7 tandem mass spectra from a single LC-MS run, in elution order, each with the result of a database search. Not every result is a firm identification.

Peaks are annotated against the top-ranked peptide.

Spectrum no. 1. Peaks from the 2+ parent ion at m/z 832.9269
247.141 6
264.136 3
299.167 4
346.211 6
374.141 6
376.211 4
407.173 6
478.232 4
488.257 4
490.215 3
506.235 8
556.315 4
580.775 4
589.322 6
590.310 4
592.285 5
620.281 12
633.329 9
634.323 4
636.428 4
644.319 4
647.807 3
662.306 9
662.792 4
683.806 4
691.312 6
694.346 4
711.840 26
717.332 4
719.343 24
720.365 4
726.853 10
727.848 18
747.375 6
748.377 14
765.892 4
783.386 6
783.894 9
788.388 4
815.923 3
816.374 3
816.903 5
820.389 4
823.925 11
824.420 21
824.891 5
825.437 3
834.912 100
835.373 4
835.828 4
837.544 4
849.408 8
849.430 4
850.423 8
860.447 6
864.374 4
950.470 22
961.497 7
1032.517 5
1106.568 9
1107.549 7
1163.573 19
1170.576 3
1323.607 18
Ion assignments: 589.32 = y5, 1032.52 = y9, 726.85 = y13²⁺, 783.39 = y14²⁺ +I, 633.33 = b6, 747.38 = b7 +N, 860.45 = b8 +L, 961.50 = b9 +T, 580.78 = b11-NH3²⁺, 694.35 = b13-NH3²⁺, 823.93 = prec-H2O²⁺, 824.42 = prec-NH3²⁺, 783.89 = y14²⁺+i
ID: VIVSN[Ammonia-loss]HNLTDTVQNK - likely
Precursor neutral mass: 1663.839 Da

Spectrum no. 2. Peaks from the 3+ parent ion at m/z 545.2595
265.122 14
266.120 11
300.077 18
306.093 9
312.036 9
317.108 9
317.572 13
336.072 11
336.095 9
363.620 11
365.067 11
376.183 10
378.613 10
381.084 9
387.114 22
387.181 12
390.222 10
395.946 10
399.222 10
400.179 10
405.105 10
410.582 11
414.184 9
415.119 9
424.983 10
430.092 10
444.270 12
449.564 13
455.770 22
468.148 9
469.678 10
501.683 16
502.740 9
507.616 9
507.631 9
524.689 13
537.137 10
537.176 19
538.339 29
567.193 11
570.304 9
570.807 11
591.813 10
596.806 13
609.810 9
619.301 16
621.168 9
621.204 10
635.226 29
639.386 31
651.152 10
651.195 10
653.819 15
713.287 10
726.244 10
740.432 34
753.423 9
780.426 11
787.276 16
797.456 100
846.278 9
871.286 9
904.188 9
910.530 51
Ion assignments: 538.34 = y4, 639.39 = y5 +T, 740.43 = y6 +T, 797.46 = y7 +G, 910.53 = y8 +L, 455.77 = y8²⁺, 570.30 = y10²⁺ +NN[Deamidated], 780.43 = y7-NH3, 390.22 = y7-H2O²⁺, 387.18 = int N[Deamidated]LGT, 400.18 = int NN[Deamidated]LG, 570.81 = y10²⁺+i
ID: YEDSNN[Deamidated]LGTTHLLR - likely; or YEDSN[Deamidated]NLGTTHLLR - unlikely
The peaks do not settle the modification site.
Precursor neutral mass: 1632.757 Da

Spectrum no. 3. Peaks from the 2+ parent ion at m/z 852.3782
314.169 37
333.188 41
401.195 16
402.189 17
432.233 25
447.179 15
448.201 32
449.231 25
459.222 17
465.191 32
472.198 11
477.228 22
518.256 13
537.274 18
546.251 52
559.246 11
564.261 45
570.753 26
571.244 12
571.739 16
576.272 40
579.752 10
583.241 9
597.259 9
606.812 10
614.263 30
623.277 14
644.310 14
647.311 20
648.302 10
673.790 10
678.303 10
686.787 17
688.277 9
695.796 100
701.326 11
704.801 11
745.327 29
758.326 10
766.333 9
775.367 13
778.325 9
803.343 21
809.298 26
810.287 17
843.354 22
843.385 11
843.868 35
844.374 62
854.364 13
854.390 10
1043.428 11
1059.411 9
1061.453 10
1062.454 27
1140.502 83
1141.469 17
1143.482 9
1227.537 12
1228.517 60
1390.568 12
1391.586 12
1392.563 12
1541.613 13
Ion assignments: 333.19 = y2 +WK, 576.27 = y4 +QD, 647.31 = y5 +A, 775.37 = y6 +Q, 1043.43 = y9 +GD[Dehydrated]N, 1140.50 = y10 +P, 570.75 = y10²⁺, 1227.54 = y11 +S, 614.26 = y11²⁺, 1390.57 = y12 +Y, 695.80 = y12²⁺, 745.33 = y13²⁺ +V, 314.17 = b3 +VDV, 477.23 = b4 +Y, 564.26 = b5 +S, 559.25 = y4-NH3, 758.33 = y6-NH3, 686.79 = y12-H2O²⁺, 459.22 = b4-H2O, 546.25 = b5-H2O, 843.39 = prec-H2O²⁺, 843.87 = prec-NH3²⁺, 465.19 = int DVYS, 844.37 = prec-NH3²⁺+i
ID: VDVYSPGD[Dehydrated]NQAQDWK - likely
Precursor neutral mass: 1702.742 Da

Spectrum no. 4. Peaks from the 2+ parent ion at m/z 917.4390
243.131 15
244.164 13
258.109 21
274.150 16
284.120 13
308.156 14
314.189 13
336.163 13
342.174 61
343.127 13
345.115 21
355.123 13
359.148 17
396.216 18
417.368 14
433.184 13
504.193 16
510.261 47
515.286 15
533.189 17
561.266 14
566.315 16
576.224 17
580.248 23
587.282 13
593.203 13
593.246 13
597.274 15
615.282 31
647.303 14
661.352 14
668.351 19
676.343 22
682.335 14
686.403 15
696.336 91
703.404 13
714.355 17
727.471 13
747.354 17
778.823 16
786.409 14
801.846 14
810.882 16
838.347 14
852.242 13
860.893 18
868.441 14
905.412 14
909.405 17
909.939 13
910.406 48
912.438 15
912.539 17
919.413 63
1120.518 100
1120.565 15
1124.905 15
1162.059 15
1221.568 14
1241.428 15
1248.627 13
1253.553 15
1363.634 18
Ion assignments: no ion series assigned
ID: none found
Precursor neutral mass: 1832.863 Da

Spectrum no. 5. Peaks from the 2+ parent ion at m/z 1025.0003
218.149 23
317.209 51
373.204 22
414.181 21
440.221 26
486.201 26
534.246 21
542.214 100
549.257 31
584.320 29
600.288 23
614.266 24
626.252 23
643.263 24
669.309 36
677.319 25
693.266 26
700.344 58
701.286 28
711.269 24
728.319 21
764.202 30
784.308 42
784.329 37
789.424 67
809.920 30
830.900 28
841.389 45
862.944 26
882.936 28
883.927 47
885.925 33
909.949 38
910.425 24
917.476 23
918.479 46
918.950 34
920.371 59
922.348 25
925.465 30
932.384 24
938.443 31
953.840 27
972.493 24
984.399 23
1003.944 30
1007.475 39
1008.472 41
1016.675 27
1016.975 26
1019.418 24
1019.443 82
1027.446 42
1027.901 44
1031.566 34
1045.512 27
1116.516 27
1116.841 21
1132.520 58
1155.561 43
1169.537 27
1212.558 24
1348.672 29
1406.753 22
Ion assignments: 218.15 = y2 +AK, 789.42 = y7, 917.48 = y8 +Q, 1406.75 = y12, 809.92 = y14²⁺ +Q[Ammonia-loss]T, 542.21 = b6, 643.26 = b7 +T, 920.37 = b9 +NY, 1019.44 = b10 +V, 1132.52 = b11 +L, 626.25 = b7-NH3
ID: TQGGSQ[Ammonia-loss]TNYVLQTEELVAK - unlikely; or TQ[Ammonia-loss]GGSQTNYVLQTEELVAK - unlikely
The peaks do not settle the modification site.
Precursor neutral mass: 2047.986 Da

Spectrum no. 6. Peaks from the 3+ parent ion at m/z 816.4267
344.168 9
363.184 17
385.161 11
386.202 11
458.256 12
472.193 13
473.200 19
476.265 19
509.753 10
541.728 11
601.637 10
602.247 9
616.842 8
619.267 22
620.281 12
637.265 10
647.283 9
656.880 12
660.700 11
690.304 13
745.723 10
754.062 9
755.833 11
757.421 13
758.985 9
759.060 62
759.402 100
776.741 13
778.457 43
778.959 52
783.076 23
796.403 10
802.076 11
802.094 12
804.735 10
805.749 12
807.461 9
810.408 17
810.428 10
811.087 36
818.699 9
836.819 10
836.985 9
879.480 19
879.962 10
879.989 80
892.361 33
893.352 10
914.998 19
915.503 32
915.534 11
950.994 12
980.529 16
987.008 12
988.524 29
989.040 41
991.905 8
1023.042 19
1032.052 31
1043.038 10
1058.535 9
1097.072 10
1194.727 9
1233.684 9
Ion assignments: 363.18 = y3 +DTK, 476.27 = y4 +L, 616.84 = y11²⁺, 778.46 = y14²⁺ +PIL, 879.48 = y16²⁺ +SD, 915.00 = y17²⁺ +A, 988.52 = y18²⁺ +F, 1032.05 = y19²⁺ +S, 759.06 = y21³⁺ +T[Dehydrated]E, 385.16 = b4, 472.19 = b5 +S, 619.27 = b6 +F, 690.30 = b7 +A, 892.36 = b9 +SD, 950.99 = b18²⁺, 1043.04 = b20²⁺ +AL, 458.26 = y4-H2O, 1023.04 = y19-H2O²⁺, 810.43 = prec-H2O³⁺, 778.96 = y14²⁺+i, 915.50 = y17²⁺+i
ID: TAT[Dehydrated]ESFASDPILYRPVAVALDTK - unlikely; or T[Dehydrated]ATESFASDPILYRPVAVALDTK - unlikely; or TATE[Dehydrated]SFASDPILYRPVAVALDTK - unlikely; or TATES[Dehydrated]FASDPILYRPVAVALDTK - unlikely
The peaks do not settle the modification site.
Precursor neutral mass: 2446.258 Da

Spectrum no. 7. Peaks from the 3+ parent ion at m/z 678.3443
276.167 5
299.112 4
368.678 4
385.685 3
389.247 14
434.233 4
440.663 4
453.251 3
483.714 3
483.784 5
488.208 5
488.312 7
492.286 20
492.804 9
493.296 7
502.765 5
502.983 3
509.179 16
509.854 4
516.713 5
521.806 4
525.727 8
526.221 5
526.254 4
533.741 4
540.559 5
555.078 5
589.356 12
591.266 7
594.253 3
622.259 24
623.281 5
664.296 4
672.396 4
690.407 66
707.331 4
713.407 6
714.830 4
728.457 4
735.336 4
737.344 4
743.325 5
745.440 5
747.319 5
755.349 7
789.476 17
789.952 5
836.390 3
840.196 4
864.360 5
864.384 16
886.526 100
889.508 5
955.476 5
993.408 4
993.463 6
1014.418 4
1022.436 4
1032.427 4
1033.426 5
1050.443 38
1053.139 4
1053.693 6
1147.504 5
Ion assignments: 276.17 = y2 +TR, 389.25 = y3 +L, 488.31 = y4 +V, 589.36 = y5 +T, 690.41 = y6 +T, 789.48 = y7 +V, 886.53 = y8 +P, 492.29 = y9²⁺ +P, 509.18 = b4, 622.26 = b5 +L, 735.34 = b6 +L, 864.38 = b7 +E, 1050.44 = b9 +EG, 525.73 = b9²⁺, 1147.50 = b10 +P, 672.40 = y6-H2O, 483.78 = y9-NH3²⁺, 488.21 = b8-H2O²⁺, 1032.43 = b9-H2O, 516.71 = b9-H2O²⁺, 836.39 = a7, 1033.43 = b9-H2O+i
ID: C[Pyro-carbamidomethyl]DLHLLEEGPPVTTVLTR - likely
Precursor neutral mass: 2032.011 Da

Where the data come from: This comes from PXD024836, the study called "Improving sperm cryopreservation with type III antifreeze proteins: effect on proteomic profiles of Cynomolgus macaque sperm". Conditions of this sample: organism: Macaca fascicularis; material: sperm. The peptides come from proteins digested with trypsin. The instrument in this experiment was timsTOF Pro.